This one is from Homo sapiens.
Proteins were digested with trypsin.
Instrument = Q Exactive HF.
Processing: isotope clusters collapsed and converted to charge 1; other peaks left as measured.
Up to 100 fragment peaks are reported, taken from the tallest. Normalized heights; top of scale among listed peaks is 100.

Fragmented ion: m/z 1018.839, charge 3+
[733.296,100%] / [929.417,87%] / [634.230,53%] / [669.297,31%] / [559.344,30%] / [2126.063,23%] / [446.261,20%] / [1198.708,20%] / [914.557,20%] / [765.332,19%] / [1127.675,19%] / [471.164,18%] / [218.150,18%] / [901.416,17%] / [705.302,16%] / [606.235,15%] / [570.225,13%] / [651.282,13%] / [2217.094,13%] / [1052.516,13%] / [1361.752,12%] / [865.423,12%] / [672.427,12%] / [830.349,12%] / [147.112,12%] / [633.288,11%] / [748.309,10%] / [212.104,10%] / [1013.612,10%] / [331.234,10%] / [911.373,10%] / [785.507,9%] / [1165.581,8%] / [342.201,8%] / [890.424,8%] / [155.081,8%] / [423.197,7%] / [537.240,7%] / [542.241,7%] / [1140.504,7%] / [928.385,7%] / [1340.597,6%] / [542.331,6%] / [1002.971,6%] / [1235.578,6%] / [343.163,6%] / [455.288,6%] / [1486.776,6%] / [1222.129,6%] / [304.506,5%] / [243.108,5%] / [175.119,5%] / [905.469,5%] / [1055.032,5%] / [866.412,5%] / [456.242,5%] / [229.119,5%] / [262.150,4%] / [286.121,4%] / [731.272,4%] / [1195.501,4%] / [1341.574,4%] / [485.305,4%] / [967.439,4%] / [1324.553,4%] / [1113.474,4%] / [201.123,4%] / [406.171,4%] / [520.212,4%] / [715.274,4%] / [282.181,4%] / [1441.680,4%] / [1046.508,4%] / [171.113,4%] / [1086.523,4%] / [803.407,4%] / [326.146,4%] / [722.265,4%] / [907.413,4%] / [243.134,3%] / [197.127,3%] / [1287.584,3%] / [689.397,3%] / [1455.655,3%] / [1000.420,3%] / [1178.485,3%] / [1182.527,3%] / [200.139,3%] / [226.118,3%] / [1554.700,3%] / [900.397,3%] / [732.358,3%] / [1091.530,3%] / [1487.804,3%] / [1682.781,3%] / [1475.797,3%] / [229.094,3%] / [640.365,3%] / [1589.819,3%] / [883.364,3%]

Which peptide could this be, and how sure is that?
1. M[Oxidation]ADHYVPVPGGPNNNNYANVELILDIAK, probability 99%

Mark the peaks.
[(147.112, "y1"), (155.081, "b2-CH4SO"), (197.127, "int(VP)"), (200.139, "y2-H2O"), (201.123, "y2-NH3"), (212.104, "int(PN)"), (218.150, "y2"), (229.094, "int(NN)"), (229.119, "int(VE)"), (243.134, "int(EL)"), (326.146, "int(PNN)"), (331.234, "y3"), (342.201, "int(VEL)"), (343.163, "int(NVE)"), (423.197, "int(PGGPN)"), (446.261, "y4"), (455.288, "int(VELI)"), (456.242, "int(NVEL)"), (471.164, "b4"), (537.240, "int(PGGPNN)"), (542.241, "b10^2+"), (559.344, "y5"), (606.235, "a5"), (634.230, "b5"), (669.297, "b6-CH4SO"), (672.427, "y6"), (705.302, "a6"), (715.274, "b6-H2O"), (733.296, "b6"), (785.507, "y7"), (830.349, "b7"), (865.423, "b8-CH4SO"), (901.416, "a8"), (914.557, "y8"), (929.417, "b8"), (1013.612, "y9"), (1055.032, "y20-NH3^2+"), (1127.675, "y10"), (1140.504, "b11"), (1198.708, "y11"), (1361.752, "y12"), (1475.797, "y13"), (2126.063, "y20")]

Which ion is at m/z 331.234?
The signal at m/z 331.234 is annotated y3: the last 3 residues (IAK), charge 1+.

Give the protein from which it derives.
Acetyl-CoA carboxylase 1 (ACACA, Q13085), residues 171 to 198.

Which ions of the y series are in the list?
y1, y2, y3, y4, y5, y6, y7, y8, y9, y10, y11, y12, y13 and y20.

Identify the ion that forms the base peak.
You are looking at b6 at m/z 733.296, which corresponds to the first 6 residues (MADHYV), charge 1+.